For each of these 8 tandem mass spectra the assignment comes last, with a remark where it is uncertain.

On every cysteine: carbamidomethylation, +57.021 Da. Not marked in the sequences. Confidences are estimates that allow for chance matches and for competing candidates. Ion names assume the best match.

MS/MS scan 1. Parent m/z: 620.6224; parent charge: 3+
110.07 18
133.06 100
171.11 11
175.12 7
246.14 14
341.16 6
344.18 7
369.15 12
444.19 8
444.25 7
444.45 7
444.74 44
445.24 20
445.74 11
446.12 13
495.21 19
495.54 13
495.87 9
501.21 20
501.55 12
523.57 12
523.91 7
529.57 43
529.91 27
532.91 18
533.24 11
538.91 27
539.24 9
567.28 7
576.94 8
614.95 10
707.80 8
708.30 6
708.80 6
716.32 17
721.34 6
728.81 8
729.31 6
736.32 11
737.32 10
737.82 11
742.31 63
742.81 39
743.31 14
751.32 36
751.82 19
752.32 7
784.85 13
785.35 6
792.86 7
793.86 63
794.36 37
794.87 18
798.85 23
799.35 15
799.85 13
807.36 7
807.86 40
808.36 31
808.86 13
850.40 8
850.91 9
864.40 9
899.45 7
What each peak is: none
Top candidate: none found

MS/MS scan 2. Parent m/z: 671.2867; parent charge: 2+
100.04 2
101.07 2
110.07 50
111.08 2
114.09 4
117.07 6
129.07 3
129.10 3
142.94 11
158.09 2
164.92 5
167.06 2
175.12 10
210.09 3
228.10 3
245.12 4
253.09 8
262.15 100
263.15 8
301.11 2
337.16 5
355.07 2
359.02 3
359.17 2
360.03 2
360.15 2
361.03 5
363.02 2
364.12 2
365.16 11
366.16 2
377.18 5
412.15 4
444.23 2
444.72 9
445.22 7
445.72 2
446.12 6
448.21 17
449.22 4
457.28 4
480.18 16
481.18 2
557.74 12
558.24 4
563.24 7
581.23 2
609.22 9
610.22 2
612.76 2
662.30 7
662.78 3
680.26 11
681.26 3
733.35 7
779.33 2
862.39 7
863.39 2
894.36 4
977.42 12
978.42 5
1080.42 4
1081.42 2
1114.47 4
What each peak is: none
Top candidate: no confident match

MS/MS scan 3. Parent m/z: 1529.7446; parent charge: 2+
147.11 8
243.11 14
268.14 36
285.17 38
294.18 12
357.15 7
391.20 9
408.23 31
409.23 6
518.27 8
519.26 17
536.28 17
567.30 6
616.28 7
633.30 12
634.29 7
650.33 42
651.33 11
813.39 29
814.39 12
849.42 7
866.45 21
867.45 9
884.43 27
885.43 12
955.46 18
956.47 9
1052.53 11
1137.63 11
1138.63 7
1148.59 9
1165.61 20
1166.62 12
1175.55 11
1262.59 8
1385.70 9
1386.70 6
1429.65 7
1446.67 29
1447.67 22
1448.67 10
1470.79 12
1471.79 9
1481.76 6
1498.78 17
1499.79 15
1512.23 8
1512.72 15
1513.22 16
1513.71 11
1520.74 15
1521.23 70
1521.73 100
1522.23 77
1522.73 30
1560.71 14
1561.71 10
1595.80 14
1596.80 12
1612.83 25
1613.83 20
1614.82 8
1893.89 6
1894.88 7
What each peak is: none
Top candidate: unidentified

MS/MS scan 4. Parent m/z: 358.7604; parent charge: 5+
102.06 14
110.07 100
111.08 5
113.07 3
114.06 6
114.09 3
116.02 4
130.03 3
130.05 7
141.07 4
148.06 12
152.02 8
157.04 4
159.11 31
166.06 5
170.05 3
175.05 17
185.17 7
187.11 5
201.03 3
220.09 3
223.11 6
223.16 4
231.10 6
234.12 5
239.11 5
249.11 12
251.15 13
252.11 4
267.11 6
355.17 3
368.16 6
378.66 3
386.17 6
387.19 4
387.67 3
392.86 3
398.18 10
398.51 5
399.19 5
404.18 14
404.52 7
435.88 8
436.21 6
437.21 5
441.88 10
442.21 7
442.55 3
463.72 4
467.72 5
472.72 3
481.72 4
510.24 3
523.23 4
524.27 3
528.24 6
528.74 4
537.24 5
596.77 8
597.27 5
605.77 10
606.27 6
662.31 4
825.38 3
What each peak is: none
Top candidate: no peptide assigned

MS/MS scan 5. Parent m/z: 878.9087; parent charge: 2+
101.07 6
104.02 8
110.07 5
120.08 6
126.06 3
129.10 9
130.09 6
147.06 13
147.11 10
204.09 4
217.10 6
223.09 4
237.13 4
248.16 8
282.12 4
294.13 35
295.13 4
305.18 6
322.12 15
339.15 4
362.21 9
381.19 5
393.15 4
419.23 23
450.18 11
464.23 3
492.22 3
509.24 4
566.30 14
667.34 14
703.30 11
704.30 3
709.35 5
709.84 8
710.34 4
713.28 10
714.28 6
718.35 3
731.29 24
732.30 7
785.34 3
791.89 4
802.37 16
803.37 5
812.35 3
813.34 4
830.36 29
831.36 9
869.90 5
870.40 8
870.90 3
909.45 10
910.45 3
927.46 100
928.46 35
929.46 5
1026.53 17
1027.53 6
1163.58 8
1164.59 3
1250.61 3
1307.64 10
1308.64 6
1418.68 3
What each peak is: none
Top candidate: no peptide assigned

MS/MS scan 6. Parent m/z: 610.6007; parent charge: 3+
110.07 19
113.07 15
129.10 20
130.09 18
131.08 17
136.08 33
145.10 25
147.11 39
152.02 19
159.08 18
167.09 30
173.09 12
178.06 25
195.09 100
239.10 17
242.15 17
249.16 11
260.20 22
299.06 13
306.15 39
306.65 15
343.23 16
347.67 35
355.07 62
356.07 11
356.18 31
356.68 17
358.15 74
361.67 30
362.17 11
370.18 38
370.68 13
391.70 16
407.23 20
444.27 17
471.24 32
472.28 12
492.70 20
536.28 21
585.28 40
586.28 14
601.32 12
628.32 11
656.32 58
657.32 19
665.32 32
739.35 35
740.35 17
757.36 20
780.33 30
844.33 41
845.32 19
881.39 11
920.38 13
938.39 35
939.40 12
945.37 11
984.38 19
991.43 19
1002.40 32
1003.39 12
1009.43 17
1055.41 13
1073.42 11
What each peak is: 147.11 (y_1), 585.28 (y_4), 991.43 (y_7), 355.07 (b_5²⁺), 129.10 (y_1-H2O), 306.15 (b_5-H3PO4²⁺), 370.68 (b_6-H3PO4²⁺), 780.33 (y_11²⁺ or y_12-H3PO4²⁺), 136.08 (Y immonium), 586.28 (y_4 iso1)
Top candidate: [Acetyl]-EVEKT[Phospho]EYNEFYKK isolated at M+1
Match confidence: 45%
Competing matches: [Acetyl]-EVEKT[Phospho]EYN[Deamidated]EFYKK, probability 30%; [Acetyl]-EVEKTEY[Phospho]NEFYKK isolated at M+1, probability 15%

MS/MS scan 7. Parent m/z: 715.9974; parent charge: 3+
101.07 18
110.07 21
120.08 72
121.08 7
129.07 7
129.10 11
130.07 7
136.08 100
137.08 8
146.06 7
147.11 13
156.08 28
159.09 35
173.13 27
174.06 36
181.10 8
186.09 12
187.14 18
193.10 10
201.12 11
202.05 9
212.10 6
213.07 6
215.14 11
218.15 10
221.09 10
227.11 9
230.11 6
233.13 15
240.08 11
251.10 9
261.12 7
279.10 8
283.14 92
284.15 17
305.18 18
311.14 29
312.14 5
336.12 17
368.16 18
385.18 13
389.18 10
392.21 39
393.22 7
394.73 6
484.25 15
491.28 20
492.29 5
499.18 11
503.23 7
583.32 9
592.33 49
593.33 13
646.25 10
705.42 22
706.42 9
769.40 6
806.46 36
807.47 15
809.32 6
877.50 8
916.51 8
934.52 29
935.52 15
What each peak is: none
Top candidate: none found

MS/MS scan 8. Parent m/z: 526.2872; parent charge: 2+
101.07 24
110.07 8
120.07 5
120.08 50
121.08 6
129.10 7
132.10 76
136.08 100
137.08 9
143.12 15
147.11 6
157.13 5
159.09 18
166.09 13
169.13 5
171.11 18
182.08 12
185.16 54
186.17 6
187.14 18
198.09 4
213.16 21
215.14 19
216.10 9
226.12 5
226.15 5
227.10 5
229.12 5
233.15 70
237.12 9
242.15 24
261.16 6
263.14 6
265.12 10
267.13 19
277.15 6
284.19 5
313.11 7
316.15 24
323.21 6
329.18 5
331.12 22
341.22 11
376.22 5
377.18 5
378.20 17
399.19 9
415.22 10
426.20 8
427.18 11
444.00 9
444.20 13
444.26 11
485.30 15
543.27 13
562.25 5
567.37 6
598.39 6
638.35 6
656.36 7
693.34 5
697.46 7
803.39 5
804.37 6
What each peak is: none
Top candidate: no confident match

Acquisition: Source organism: Oryza sativa. Seedlings crosslinked with EGS and formaldehyde, proteins extracted and immunoprecipitated with anti-FLAG magnetic beads, eluted, briefly run on SDS-PAGE, in-gel trypsin digestion; LC-MS/MS on Orbitrap Velos Pro. Which instrument? LTQ Orbitrap Velos. Low-resolution MS/MS; allow 0.5 m/z on fragment masses.